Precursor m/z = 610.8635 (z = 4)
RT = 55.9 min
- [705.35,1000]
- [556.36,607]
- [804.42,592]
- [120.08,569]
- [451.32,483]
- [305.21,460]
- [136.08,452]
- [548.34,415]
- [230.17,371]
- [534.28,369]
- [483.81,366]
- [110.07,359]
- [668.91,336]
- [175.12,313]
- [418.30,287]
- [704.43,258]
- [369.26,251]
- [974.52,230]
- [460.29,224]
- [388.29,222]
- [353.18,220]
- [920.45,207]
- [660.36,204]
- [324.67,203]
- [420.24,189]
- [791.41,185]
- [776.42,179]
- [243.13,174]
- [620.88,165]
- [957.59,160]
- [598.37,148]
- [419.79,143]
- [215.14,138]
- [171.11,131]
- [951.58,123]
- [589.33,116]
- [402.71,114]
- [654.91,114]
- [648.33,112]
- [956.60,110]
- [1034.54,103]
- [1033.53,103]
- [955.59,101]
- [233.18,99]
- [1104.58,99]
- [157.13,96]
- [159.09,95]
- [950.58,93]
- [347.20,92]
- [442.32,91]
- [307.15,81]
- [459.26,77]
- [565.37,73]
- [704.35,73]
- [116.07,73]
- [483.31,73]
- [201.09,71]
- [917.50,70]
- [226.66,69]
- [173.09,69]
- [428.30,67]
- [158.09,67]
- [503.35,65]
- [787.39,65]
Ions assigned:
* 305.21 = tag ion
* 420.24 = b1
* 442.32 = y2²⁺
* 451.32 = y1
* 534.28 = b2
* 556.36 = y4²⁺
* 620.88 = y5²⁺
* 648.33 = b3
* 668.91 = y6-NH3²⁺
* 705.35 = b4
* 776.42 = a5
* 787.39 = b5-NH3
* 804.42 = b5
* 917.50 = b6
* 974.52 = b7
Proposed peptide: [TMTpro]-DNNGVIGLLEPMK[TMTpro]K[TMTpro]
Conf.: 0.99
Monoisotopic mass: 2439.4341 Da | Precursor error: -3.8 ppm | Intensity explained: 37% | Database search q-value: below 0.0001 | Source protein: Regulator of chromosome condensation (RCC1, P18754) | Position in protein: 148-161 | Organism: Homo sapiens | Measured neutral mass: 2439.425 Da | Residues whose order the peaks leave open: P11-M12

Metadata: Derived from Homo sapiens. The sample: strain: LNCaP; material: nuclear lysate. The digesting enzyme was trypsin. Instrument: Orbitrap Exploris 480, HCD.